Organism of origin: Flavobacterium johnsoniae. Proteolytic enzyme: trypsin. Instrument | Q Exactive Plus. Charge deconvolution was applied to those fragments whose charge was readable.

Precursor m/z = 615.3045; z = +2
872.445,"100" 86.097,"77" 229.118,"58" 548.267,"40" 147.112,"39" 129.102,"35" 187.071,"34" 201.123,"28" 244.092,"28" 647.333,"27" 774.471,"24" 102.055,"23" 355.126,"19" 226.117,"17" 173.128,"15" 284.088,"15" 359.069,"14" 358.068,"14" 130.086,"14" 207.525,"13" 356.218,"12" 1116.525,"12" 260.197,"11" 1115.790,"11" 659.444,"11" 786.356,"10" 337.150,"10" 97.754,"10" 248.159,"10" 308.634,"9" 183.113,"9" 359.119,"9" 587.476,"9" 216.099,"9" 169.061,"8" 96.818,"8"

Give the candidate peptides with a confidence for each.
1. IDEPQVGNETK (99%)

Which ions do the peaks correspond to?
imm. L/I at 86.097 | imm. E at 102.055 | y1-H2O at 129.102 | y1-NH3 at 130.086 | y1 at 147.112 | a2 at 201.123 | int. NE-CO at 216.099 | int. PQ at 226.117 | b2 at 229.118 | int. NE at 244.092 | y2 at 248.159 | y5 at 548.267 | y6 at 647.333 | y8 at 872.445 | y10 at 1116.525

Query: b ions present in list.
b2.

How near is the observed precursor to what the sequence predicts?
Calculated m/z 615.3040 implies an error of +0.7 ppm.

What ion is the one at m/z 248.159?
m/z 248.159 represents y2, namely the last 2 residues (TK), charge 1+.

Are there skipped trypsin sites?
None were missed.